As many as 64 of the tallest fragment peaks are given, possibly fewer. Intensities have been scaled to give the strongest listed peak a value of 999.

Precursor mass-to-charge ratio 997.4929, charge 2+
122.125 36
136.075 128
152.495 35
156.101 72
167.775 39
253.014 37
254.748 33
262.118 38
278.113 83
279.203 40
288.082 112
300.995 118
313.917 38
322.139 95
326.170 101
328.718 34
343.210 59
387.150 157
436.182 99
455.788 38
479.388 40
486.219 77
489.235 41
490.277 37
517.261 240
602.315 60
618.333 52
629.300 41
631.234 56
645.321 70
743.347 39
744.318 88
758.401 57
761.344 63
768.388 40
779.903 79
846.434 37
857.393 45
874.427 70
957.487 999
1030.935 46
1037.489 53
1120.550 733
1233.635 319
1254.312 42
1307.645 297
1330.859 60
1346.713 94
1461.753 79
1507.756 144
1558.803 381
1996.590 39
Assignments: {"imm(Y)": 136.075, "internal YN": 278.113, "b3": 322.139, "internal PDL": 326.170, "y3": 343.210, "b4": 436.182, "y4": 490.277, "internal PDLLY": 602.315, "y5": 618.333, "b6-NH3": 631.234, "b7-NH3": 744.318, "b7": 761.344, "y14(2+)": 779.903, "a8": 846.434, "b8-NH3": 857.393, "b8": 874.427, "y9": 957.487, "b9": 1037.489, "y10": 1120.550, "y11": 1233.635, "y12": 1346.713, "y13": 1461.753, "y14": 1558.803}
Assignment: TGYNPDLLYPNGAQFPAR (confidence 0.99)
Precursor error: +0.9 ppm; Share of listed intensity explained: 64%; Bond coverage: 10 of 17; Stretches of unproven order: T1-Y3, P10-A13, P16-R18

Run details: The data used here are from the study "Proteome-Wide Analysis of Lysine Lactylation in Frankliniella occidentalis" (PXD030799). The sample analysed here came from Frankliniella sp. BIOUG14947-G11. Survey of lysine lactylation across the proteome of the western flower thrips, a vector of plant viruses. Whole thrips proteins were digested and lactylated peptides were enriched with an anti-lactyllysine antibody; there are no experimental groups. Conditions of this sample: material: whole insect; extract: anti-lactyllysine immunoaffinity enrichment. Digestion protease: trypsin. How were the spectra acquired? On Q Exactive HF, using HCD.